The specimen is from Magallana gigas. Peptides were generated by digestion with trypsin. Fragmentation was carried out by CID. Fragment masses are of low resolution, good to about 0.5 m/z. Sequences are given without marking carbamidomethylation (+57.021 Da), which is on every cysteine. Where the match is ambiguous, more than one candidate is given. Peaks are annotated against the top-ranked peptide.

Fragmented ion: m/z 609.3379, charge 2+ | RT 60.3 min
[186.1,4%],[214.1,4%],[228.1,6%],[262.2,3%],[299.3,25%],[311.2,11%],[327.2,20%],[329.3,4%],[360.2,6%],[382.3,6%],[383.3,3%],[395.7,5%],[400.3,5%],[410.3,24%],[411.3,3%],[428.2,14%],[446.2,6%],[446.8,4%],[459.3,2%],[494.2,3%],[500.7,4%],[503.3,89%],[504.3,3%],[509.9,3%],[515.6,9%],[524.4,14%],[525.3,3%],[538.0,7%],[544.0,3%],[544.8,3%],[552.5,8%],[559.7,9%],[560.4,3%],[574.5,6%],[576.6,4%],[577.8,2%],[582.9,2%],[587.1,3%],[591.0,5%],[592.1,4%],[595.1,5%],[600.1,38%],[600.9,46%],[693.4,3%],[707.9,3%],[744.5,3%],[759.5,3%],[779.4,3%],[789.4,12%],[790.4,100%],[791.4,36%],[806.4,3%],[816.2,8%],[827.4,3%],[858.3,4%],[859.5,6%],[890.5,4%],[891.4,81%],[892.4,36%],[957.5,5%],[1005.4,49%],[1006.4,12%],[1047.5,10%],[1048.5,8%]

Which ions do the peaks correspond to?
360.2: y3 +ANR, 459.3: y4 +V, 693.4: y6 +SF, 790.4: y7 +P, 395.7: y7 2+, 891.4: y8 +T, 446.2: y8 2+, 1047.5: y10 +GV, 524.4: y10 2+, 559.7: y11 2+ +A, 228.1: b3 +VAG, 327.2: b4 +V, 428.2: b5 +T, 525.3: b6 +P, 759.5: b8 +SF, 410.3: b5-H2O, 299.3: a4, 400.3: a5, 600.1: parent-H2O 2+, 791.4: y7 13C, 892.4: y8 13C, 1048.5: y10 13C

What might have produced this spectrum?
VAGVTPSFVANR (0.99)